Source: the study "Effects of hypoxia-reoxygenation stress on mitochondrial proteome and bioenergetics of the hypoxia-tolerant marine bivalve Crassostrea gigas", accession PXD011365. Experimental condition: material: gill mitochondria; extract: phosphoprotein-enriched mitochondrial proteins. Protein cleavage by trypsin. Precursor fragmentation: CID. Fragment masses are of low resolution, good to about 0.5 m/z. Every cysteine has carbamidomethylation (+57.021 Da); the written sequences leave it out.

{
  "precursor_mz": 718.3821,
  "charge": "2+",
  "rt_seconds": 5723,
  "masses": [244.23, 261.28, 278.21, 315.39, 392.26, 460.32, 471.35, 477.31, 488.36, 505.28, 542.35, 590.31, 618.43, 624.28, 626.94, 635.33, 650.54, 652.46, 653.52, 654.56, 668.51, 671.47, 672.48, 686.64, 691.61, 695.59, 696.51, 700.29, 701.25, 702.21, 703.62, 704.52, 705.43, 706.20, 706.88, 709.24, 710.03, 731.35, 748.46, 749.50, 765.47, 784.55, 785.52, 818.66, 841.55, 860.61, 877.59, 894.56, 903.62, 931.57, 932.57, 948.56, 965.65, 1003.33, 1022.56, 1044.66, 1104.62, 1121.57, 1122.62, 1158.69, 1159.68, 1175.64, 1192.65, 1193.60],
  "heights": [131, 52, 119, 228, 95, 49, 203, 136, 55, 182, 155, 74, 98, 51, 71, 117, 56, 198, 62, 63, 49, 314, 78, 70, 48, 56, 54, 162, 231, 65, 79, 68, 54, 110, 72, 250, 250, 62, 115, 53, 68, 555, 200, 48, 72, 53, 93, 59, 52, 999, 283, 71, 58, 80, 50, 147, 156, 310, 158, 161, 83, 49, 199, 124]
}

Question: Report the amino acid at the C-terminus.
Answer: K = lysine.

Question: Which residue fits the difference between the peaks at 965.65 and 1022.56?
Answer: Observed difference: 56.91. Matching residue: glycine (G). Residue mass: 57.02.

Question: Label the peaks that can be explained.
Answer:
mz,ion
931.57,y9
784.55,y8
671.47,y7
1121.57,b10
932.57,y9 M+1
709.24,parent-H2O++
315.39,y3
471.35,y5
785.52,y8 M+1
1192.65,b11
652.46,b5
505.28,b4
1158.69,y11
1122.62,b10 M+1
1104.62,b10-NH3
542.35,y6
1044.66,y10
477.31,a4
244.23,y2
1193.60,b11 M+1
278.21,b2
635.33,b5-NH3
748.46,b6-NH3
392.26,b3
1159.68,y11 M+1
672.48,y7 M+1
948.56,b8-NH3
765.47,b6
894.56,b7
965.65,b8
488.36,b4-NH3
749.50,b6-NH3 M+1
261.28,b2-NH3
624.28,a5
1022.56,b9
1175.64,b11-NH3

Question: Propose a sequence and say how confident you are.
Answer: YNNLFLEAGVAPK
Certainty: 99%
Runners-up: -

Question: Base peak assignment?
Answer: m/z 931.57 is y9: the last 9 residues (FLEAGVAPK), charge 1+.

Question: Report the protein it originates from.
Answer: Large ribosomal subunit protein uL3m (A0A8W8JX40), residues 189 to 201 (shared; other genes: 1).